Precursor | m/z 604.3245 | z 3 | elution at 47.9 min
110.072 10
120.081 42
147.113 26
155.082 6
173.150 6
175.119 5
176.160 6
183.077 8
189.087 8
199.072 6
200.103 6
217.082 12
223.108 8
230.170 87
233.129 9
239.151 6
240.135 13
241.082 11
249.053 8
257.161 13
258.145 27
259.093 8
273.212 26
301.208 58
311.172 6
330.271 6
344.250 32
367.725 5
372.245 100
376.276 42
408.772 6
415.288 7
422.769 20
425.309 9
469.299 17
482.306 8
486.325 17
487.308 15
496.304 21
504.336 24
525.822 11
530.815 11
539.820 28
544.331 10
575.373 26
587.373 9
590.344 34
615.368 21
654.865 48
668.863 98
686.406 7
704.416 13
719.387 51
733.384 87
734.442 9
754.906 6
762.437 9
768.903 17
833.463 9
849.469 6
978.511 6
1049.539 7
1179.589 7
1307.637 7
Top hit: AGK[+229.1629]EFSEEEAQK[+229.1629] - 99%
Molecular formula: C73[13C]8H129N17[15N]2O27; Theoretical neutral mass: 1809.9514 Da; Error: +0.1 ppm; Intensity explained: 30%; Bonds covered: 9 of 11; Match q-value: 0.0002; Protein: Probable methylcrotonoyl-CoA carboxylase beta chain, mitochondrial (Mccc2, Q9V9A7); Location: 508-519; Order not fixed by the main ion series: A1-K3
Identified fragments: whole tag at 230.170; y1 at 376.276; imm(F) at 120.081; y3 at 575.373; y2 at 504.336; b4 at 615.368; b3-NH3 at 469.299; b3 at 486.325; y2-NH3 at 487.308; y4 at 704.416; internal-GK[+229.1629]E at 544.331; b5 at 762.437; a4 at 587.373; a5 at 734.442; y5 at 833.463; y4-H2O at 686.406; b10 at 1307.637; y7 at 1049.539; b6 at 849.469; b7 at 978.511

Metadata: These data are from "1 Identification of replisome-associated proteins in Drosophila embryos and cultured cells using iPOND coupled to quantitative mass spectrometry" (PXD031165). The sample was obtained from Drosophila melanogaster. Experimental condition: extract: iPOND streptavidin pull-down of EdU-labelled nascent chromatin; multiplexed conditions: EdU pulse and thymidine chase replicates. Cleavage enzyme: trypsin. Which fragmentation method? HCD.